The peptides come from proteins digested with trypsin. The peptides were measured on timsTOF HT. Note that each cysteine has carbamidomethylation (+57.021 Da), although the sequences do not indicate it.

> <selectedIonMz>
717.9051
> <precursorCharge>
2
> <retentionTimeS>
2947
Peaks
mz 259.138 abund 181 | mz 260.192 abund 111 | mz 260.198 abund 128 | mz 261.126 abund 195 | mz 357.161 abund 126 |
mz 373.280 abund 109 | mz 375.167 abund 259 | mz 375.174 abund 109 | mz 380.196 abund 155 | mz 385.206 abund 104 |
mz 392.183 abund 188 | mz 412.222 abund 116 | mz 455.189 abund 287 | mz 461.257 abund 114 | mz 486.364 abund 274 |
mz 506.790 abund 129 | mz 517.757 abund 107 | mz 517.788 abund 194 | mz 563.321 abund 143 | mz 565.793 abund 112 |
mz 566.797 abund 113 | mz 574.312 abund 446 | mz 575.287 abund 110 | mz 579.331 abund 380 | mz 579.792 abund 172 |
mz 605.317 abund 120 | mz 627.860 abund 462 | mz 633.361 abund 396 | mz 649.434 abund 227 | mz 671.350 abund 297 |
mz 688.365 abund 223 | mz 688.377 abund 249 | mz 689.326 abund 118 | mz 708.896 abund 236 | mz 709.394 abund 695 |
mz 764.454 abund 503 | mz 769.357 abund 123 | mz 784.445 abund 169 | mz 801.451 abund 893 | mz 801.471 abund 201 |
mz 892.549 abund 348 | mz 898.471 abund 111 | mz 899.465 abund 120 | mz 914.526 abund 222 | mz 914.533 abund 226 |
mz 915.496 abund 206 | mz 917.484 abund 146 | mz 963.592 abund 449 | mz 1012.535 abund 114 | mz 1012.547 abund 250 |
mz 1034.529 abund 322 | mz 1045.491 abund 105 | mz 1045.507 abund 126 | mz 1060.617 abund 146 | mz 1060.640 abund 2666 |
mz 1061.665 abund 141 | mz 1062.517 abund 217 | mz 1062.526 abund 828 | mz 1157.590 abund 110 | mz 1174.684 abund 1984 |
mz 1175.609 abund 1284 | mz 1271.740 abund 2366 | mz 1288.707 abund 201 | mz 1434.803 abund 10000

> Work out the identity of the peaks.
260.198	y2
373.280	y3
486.364	y4
649.434	y5
764.454	y6
892.549	y7
963.592	y8
1060.640	y9
1174.684	y10
1271.740	y11
261.126	b2
375.167	b3
671.350	b6
1062.526	b9
1175.609	b10
1288.707	b11
579.331	y10-17(2+)
627.860	y11-17(2+)
357.161	b3-18
455.189	b4-17
769.357	b7-17
1045.507	b9-17
1157.590	b10-18
579.792	b10-17(2+)
1034.529	a9
708.896	precursor-18(2+)
709.394	precursor-17(2+)
1434.803	precursor
380.196	int. PNPA
392.183	int. DYL
412.222	int. PAKD
575.287	int. PAKDY
688.365	int. PAKDYL

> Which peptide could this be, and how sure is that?
YPNPAKDYLIIK
Probability: 0.99

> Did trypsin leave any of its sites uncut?
1 altogether: after K6.

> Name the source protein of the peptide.
T9SS C-terminal target domain-containing protein (D1632_06785, A0A3M7LBB1), residues 43 to 54; the same sequence is also encoded elsewhere (other genes: 1).